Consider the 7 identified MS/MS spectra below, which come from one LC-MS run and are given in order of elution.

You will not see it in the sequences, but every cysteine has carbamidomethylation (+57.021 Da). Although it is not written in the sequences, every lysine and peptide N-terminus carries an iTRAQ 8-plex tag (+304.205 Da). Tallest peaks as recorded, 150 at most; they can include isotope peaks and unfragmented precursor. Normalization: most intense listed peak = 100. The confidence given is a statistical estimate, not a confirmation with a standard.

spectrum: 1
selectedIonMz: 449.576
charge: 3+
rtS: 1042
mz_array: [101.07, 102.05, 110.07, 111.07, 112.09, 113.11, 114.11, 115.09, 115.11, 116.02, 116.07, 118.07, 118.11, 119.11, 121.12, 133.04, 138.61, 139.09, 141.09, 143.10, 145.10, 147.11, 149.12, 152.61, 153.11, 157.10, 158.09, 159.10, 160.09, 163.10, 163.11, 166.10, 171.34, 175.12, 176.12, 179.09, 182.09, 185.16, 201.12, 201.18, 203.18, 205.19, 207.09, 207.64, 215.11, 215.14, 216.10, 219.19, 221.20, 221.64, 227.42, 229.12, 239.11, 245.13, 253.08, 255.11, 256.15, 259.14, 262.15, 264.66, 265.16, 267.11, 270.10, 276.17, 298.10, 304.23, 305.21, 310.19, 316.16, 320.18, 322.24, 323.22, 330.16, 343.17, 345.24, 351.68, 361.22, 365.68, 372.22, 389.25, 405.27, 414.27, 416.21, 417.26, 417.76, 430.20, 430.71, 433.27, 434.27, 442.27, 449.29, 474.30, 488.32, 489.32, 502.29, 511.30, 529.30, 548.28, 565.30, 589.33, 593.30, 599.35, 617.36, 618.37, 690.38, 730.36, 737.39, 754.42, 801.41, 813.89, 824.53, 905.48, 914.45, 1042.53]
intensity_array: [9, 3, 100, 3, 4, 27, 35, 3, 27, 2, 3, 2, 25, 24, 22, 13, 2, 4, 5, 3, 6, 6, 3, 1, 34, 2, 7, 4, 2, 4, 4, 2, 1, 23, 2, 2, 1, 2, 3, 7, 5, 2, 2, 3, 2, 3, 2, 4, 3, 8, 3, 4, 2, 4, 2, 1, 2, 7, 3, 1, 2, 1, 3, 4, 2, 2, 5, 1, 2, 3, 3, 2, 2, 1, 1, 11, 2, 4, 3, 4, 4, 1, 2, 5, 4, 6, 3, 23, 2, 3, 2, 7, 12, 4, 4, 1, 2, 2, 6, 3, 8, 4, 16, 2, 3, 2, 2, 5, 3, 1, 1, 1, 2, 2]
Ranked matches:
1) QCHEVLTR - firm, 99%
Peak assignments: 110.07 [immonium H], 114.11 [reporter], 115.11 [reporter], 113.11 [reporter], 118.11 [reporter], 119.11 [reporter], 433.27 [b1+], 175.12 [y1+], 121.12 [reporter], 617.36 [y5+], 133.04 [immonium C(cam)], 488.32 [y4+], 101.07 [immonium Q], 593.30 [b2+], 259.14 [y2-NH3+], 158.09 [y1-NH3+], 565.30 [a2+], 430.20 [b4++], 305.21 [whole tag], 754.42 [y6+], 229.12 [EV internal], 389.25 [y3+], 599.35 [y5-H2O+], 112.09 [immonium R-NH3], 365.68 [b3++], 405.27 [a1+], 276.17 [y2+], 489.32 [y4+ isotope], 270.10 [CH-CO internal], 372.22 [y3-NH3+], 111.07 [immonium H isotope], 102.05 [immonium E], 215.14 [LT internal], 430.71 [b4++ isotope], 201.12 [EV-CO internal], 618.37 [y5+ isotope], 298.10 [CH internal], 914.45 [y7+], 434.27 [b1+ isotope], 239.11 [HE-CO internal], 730.36 [b3+], 176.12 [y1+ isotope], 737.39 [y6-NH3+], 267.11 [HE internal]

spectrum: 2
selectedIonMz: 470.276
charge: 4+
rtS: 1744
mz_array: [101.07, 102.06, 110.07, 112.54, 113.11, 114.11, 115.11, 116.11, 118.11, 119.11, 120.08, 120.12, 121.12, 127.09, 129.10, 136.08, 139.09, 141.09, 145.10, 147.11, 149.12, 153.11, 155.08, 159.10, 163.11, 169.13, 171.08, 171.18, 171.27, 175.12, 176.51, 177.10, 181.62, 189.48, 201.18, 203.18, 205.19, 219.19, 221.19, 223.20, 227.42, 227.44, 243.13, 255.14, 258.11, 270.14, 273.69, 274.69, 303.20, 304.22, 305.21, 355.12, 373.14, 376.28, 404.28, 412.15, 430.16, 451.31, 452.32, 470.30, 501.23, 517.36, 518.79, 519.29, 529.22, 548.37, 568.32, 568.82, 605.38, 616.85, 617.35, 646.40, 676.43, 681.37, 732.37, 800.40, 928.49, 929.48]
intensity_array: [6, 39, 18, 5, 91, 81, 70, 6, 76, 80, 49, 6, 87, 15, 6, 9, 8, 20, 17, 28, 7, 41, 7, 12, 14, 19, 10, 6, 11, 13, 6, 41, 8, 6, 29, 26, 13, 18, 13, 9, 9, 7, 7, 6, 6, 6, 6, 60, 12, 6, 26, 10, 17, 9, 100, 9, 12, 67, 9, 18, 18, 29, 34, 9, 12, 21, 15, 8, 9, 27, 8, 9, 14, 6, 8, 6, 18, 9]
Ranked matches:
1) VIEPVGNREEK - firm, 99%
Peak assignments: 404.28 [b1+], 113.11 [reporter], 121.12 [reporter], 114.11 [reporter], 119.11 [reporter], 118.11 [reporter], 115.11 [reporter], 451.31 [y1+], 102.06 [immonium E], 518.79 [y6++], 517.36 [b2+], 616.85 [y8++], 568.32 [y7++], 646.40 [b3+], 519.29 [y6++ isotope], 452.32 [y1+ isotope], 376.28 [a1+], 617.35 [y8++ isotope], 681.37 [y9++], 116.11 [reporter], 120.12 [reporter]

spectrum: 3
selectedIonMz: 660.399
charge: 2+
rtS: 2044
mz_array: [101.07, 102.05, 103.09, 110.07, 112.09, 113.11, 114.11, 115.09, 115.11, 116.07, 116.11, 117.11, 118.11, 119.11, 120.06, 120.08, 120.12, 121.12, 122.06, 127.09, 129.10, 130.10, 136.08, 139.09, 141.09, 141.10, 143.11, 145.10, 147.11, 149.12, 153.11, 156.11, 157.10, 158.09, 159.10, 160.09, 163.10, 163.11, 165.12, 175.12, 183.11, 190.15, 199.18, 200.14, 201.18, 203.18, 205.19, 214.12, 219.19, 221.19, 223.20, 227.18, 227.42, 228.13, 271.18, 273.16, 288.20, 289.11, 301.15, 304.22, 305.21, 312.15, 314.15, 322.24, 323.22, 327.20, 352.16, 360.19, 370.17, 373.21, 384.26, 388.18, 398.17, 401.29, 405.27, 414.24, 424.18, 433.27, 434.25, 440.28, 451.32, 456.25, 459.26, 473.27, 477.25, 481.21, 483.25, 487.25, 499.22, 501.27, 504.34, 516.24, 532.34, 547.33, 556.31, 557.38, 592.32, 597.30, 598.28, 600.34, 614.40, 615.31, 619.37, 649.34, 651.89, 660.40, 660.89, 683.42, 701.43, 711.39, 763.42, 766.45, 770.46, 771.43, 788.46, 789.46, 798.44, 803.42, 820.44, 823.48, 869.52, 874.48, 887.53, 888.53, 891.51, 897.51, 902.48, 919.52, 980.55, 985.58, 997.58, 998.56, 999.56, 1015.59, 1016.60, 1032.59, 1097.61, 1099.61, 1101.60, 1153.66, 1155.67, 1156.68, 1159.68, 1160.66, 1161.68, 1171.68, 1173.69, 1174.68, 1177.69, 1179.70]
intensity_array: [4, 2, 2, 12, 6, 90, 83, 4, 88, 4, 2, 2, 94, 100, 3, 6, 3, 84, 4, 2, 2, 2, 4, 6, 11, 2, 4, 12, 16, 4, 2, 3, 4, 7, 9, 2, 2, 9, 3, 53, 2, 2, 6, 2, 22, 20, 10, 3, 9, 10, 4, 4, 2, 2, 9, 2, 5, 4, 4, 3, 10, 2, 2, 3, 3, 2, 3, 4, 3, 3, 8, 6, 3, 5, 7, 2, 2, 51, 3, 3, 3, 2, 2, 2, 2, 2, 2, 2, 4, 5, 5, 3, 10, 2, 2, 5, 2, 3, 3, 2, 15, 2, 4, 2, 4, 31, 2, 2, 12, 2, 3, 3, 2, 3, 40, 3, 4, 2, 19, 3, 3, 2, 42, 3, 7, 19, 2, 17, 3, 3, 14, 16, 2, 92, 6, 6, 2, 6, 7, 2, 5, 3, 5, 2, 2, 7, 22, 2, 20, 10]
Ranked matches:
1) QVSSGGVLLR - firm, 99%
Peak assignments: 119.11 [reporter], 118.11 [reporter], 1015.59 [b8-NH3+], 113.11 [reporter], 115.11 [reporter], 121.12 [reporter], 114.11 [reporter], 175.12 [y1+], 433.27 [b1+], 887.53 [y9+], 788.46 [y8+], 660.40 [parent++], 820.44 [b6+], 919.52 [b7+], 614.40 [y6+], 701.43 [y7+], 532.34 [b2+], 271.18 [y2-NH3+], 384.26 [y3-NH3+], 158.09 [y1-NH3+], 405.27 [a1+], 1032.59 [b8+], 1016.60 [b8-NH3+ isotope], 199.18 [LL-CO internal], 112.09 [immonium R-NH3], 401.29 [y3+], 288.20 [y2+], 557.38 [y5+], 504.34 [a2+], 227.18 [LL internal], 157.10 [GV internal], 289.11 [SSGG internal], 651.89 [parent-NH3++], 619.37 [b3+], 101.07 [immonium Q], 301.15 [SGGV internal], 869.52 [y9-H2O+], 214.12 [GGV internal], 763.42 [b5+], 120.12 [reporter], 771.43 [y8-NH3+], 789.46 [y8+ isotope], 129.10 [GV-CO internal], 902.48 [b7-NH3+], 116.11 [reporter], 117.11 [reporter], 770.46 [y8-H2O+], 327.20 [GGVL internal], 803.42 [b6-NH3+], 683.42 [y7-H2O+]

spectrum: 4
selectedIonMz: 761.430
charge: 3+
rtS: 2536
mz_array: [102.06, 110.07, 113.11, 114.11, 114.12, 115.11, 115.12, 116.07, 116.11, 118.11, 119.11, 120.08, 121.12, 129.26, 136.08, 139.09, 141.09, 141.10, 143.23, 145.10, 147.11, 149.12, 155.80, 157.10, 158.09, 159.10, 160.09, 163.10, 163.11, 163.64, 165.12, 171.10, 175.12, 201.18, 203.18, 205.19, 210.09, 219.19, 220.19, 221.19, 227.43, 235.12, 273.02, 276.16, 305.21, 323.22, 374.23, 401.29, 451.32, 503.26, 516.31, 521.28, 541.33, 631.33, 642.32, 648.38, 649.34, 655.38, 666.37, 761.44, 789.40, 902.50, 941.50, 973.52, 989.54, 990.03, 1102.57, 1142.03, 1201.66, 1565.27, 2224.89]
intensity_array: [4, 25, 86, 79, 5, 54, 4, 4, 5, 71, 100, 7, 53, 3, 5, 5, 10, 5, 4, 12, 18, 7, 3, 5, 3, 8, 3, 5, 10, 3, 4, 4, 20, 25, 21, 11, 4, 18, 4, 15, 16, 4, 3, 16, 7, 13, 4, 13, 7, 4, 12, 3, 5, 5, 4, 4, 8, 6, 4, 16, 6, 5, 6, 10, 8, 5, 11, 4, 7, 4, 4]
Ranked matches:
1) SEQKVEALSADDILR - firm, 99%
Peak assignments: 119.11 [reporter], 113.11 [reporter], 114.11 [reporter], 118.11 [reporter], 115.11 [reporter], 121.12 [reporter], 175.12 [y1+], 401.29 [y3+], 516.31 [y4+], 1102.57 [y10+], 973.52 [y9+], 989.54 [b13-NH3++], 649.34 [b3+], 305.21 [whole tag], 1201.66 [y11+], 941.50 [b12++], 655.38 [b6++], 789.40 [y7+], 631.33 [y5+], 902.50 [y8+], 114.12 [reporter], 116.11 [reporter], 541.33 [b4++], 115.12 [reporter], 102.06 [immonium E], 521.28 [b2+], 158.09 [y1-NH3+]

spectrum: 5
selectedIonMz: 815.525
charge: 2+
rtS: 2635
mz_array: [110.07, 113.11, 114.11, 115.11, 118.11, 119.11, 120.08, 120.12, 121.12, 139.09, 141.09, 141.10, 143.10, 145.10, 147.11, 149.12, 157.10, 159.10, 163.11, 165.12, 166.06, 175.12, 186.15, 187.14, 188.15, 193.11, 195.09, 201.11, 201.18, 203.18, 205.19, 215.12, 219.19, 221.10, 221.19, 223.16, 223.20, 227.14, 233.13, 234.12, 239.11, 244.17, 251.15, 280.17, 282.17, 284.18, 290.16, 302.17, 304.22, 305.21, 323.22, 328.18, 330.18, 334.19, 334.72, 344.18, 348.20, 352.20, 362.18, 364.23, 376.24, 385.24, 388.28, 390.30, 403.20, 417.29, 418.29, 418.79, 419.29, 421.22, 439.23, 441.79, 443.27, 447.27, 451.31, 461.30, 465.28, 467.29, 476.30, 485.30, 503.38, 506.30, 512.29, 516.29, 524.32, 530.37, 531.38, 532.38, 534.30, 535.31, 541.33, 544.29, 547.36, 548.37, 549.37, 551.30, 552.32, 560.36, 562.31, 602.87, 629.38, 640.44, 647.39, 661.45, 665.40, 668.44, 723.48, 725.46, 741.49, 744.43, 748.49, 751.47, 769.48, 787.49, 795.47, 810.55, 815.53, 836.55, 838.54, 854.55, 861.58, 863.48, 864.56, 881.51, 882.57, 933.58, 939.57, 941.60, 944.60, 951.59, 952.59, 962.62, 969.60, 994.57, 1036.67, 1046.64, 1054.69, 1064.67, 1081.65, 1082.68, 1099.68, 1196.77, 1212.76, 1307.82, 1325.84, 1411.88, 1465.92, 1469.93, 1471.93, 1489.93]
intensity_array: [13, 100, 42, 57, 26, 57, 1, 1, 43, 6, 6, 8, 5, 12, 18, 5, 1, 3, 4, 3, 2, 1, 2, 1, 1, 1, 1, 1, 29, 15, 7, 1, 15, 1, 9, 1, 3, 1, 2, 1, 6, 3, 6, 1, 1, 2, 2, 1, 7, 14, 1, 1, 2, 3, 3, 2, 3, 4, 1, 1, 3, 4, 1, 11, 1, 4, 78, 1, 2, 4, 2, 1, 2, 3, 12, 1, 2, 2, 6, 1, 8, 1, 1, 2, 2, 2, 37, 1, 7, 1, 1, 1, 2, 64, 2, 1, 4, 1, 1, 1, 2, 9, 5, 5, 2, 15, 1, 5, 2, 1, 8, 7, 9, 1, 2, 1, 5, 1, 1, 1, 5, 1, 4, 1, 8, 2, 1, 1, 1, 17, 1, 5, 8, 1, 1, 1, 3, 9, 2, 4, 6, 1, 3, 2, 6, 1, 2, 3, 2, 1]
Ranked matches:
1) LIHTLSLPK - firm, 99%
Peak assignments: 113.11 [reporter], 418.29 [b1+], 548.37 [y2+], 115.11 [reporter], 119.11 [reporter], 121.12 [reporter], 114.11 [reporter], 531.38 [b2+], 118.11 [reporter], 951.59 [b6-H2O+], 668.44 [b3+], 305.21 [whole tag], 110.07 [immonium H], 451.31 [y1+], 390.30 [a1+], 1064.67 [b7-H2O+], 769.48 [b4+], 640.44 [a3+], 969.60 [b6+], 882.57 [b5+], 748.49 [y4+], 503.38 [a2+], 751.47 [b4-H2O+], 1099.68 [y7+], 239.11 [HT internal], 476.30 [b6-H2O++], 251.15 [IH internal], 962.62 [y6+], 661.45 [y3+], 861.58 [y5+], 385.24 [b4++], 352.20 [IHT internal], 864.56 [b5-H2O+], 1082.68 [b7+], 334.19 [IHT-H2O internal], 1054.69 [a7+], 376.24 [b4-H2O++], 1212.76 [y8+], 439.23 [HTLS internal], 465.28 [IHTL internal], 549.37 [y2+ isotope], 741.49 [a4+], 419.29 [b1+ isotope], 1081.65 [y7-H2O+], 120.12 [reporter], 485.30 [b6++], 941.60 [a6+], 302.17 [TLS internal], 944.60 [y6-H2O+], 532.38 [b2+ isotope], 223.16 [IH-CO internal], 441.79 [b5++], 952.59 [b6-H2O+ isotope], 221.10 [HT-H2O internal], 541.33 [y7-H2O++]

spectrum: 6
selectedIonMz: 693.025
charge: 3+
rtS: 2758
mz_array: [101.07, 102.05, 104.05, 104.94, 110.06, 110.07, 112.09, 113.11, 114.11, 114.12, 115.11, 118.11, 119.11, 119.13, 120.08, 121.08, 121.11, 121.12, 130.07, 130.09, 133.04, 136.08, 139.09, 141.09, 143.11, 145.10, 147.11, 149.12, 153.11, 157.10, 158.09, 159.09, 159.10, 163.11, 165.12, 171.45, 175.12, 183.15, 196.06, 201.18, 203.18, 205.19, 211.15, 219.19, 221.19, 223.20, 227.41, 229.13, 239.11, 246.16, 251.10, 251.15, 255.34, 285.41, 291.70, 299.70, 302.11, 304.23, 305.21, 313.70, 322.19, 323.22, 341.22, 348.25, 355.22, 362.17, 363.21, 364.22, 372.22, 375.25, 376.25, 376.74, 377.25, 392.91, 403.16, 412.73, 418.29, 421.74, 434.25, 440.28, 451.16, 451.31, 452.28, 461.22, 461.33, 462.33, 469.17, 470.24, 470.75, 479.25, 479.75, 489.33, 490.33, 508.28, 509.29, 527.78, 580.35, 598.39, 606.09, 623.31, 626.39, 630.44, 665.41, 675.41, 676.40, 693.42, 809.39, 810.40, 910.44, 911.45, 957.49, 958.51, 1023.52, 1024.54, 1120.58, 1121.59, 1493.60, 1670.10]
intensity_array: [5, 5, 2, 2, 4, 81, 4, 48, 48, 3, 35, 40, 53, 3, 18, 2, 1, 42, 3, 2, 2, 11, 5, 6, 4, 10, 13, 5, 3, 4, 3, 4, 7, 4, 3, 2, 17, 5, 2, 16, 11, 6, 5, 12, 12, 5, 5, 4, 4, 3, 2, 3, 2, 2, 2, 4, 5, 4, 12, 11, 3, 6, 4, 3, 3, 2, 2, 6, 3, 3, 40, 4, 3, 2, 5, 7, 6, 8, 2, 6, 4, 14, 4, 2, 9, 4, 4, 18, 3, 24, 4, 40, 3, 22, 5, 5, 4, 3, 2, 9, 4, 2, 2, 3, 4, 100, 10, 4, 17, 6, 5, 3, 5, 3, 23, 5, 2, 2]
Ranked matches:
1) ALHTDDPLTWDYVAR - firm, 99%
Peak assignments: 110.07 [immonium H], 119.11 [reporter], 113.11 [reporter], 114.11 [reporter], 121.12 [reporter], 118.11 [reporter], 376.25 [b1+], 489.33 [b2+], 115.11 [reporter], 479.25 [b6++], 1120.58 [y9+], 508.28 [y4+], 470.24 [b6-H2O++], 910.44 [y7+], 175.12 [y1+], 136.08 [immonium Y], 313.70 [b3++], 809.39 [y6+], 623.31 [y5+], 461.33 [a2+], 421.74 [b5++], 412.73 [b5-H2O++], 364.22 [b4++], 911.45 [y7+ isotope], 527.78 [b7++], 211.15 [PL internal], 957.49 [b6+], 1121.59 [y9+ isotope], 183.15 [PL-CO internal], 1023.52 [y8+], 403.16 [TWD internal], 302.11 [WD internal], 229.13 [y2-NH3+], 626.39 [b3+], 239.11 [HT internal], 112.09 [immonium R-NH3], 479.75 [b6++ isotope], 159.09 [immonium W], 469.17 [HTDD internal], 810.40 [y6+ isotope], 470.75 [b6-H2O++ isotope], 158.09 [y1-NH3+], 114.12 [reporter], 348.25 [a1+], 490.33 [b2+ isotope], 355.22 [b4-H2O++], 377.25 [b1+ isotope], 598.39 [a3+], 251.15 [LH internal], 246.16 [y2+], 121.11 [reporter]

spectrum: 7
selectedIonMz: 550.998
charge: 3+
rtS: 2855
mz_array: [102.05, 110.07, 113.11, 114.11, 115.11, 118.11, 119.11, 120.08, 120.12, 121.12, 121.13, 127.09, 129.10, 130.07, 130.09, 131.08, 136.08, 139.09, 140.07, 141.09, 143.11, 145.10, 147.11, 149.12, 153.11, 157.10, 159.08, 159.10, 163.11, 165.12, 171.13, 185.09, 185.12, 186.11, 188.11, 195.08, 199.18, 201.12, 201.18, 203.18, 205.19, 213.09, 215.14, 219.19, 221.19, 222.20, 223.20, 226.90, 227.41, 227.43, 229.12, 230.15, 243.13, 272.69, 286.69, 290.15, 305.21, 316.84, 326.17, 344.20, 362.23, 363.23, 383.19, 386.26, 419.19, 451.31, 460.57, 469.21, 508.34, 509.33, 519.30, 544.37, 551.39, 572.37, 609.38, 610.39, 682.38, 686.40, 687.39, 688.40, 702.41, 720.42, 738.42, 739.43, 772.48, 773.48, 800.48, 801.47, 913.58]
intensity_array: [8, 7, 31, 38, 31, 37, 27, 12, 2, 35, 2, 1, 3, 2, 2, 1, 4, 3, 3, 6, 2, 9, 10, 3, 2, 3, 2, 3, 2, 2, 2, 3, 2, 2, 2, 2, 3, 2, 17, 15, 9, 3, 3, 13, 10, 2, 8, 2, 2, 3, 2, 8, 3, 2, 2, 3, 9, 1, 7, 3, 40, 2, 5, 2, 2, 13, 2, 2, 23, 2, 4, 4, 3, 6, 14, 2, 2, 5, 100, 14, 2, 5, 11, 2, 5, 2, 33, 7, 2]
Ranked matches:
1) GPLDLIETGK - firm, 99%
Peak assignments: 687.39 [b4+], 362.23 [b1+], 114.11 [reporter], 118.11 [reporter], 121.12 [reporter], 800.48 [b5+], 115.11 [reporter], 113.11 [reporter], 119.11 [reporter], 508.34 [y2+], 688.40 [b4+ isotope], 609.38 [y3+], 451.31 [y1+], 738.42 [y4+], 305.21 [whole tag], 102.05 [immonium E], 801.47 [b5+ isotope], 572.37 [b3+], 720.42 [y4-H2O+], 772.48 [a5+], 544.37 [a3+], 215.14 [IE-CO internal], 243.13 [IE internal], 120.12 [reporter], 159.08 [TG internal], 739.43 [y4+ isotope], 610.39 [y3+ isotope], 229.12 [LD internal], 773.48 [a5+ isotope], 363.23 [b1+ isotope], 201.12 [LD-CO internal], 131.08 [TG-CO internal]

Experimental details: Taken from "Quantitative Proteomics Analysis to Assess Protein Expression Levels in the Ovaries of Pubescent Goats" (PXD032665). Species sampled: Capra hircus. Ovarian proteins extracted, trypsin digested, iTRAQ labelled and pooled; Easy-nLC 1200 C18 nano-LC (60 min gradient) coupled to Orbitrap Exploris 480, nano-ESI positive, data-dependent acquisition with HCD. Sample conditions: strain: Anhui white goat; material: ovary; itraq mix: prepubertal and pubertal ovaries. Protease: trypsin.